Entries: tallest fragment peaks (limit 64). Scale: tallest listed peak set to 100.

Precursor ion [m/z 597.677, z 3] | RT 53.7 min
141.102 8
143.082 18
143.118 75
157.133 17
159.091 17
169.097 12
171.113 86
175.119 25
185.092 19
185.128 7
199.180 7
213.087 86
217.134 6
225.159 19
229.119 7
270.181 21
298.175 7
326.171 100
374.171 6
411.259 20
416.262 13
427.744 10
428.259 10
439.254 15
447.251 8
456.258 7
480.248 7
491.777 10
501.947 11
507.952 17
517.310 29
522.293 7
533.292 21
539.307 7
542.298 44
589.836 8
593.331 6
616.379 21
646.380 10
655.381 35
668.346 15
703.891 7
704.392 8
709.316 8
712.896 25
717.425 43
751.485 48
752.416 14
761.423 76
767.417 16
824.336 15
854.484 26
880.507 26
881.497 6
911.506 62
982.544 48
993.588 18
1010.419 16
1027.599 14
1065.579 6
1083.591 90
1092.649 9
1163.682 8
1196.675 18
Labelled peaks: 143.118 (a2) | 157.133 (internal LA-CO) | 171.113 (b2) | 175.119 (y1) | 185.092 (internal PD-CO) | 185.128 (internal LA) | 213.087 (internal PD) | 229.119 (internal DL) | 270.181 (b3) | 326.171 (internal PDL) | 416.262 (y4) | 427.744 (y8++) | 439.254 (internal PDLI) | 447.251 (y9-H2O++) | 456.258 (y9++) | 491.777 (y10++) | 507.952 (y15+++) | 517.310 (y5) | 533.292 (y11-H2O++) | 542.298 (y11++) | 589.836 (y12-H2O++) | 616.379 (y6) | 646.380 (y13-H2O++) | 655.381 (y13++) | 703.891 (y14-H2O++) | 704.392 (y14-H2O++ isotope) | 712.896 (y14++) | 717.425 (y7) | 752.416 (y15-H2O++) | 761.423 (y15++) | 854.484 (y8) | 880.507 (b9) | 911.506 (y9) | 982.544 (y10) | 1065.579 (y11-H2O) | 1083.591 (y11) | 1196.675 (y12)
Rank 1: GLVPDLITAGHTVTGLAR
Match confidence: near certain, 99%
Formula: C79H135N23O24
Monoisotopic mass: 1790.0050 Da
Matched intensity: 77%
Backbone bonds with an ion: 14 of 17
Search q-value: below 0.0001
Protein match: Oxidoreductase (FRAAL0422, Q0RTK1)
Protein positions: 15-32
Precursor neutral mass: 1790.009 Da

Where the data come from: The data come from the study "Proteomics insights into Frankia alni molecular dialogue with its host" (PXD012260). Species sampled: Frankia alni ACN14a. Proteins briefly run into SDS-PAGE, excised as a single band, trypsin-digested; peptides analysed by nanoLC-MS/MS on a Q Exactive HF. Conditions of this sample: strain: ACN14a. Protein digestion was performed with trypsin.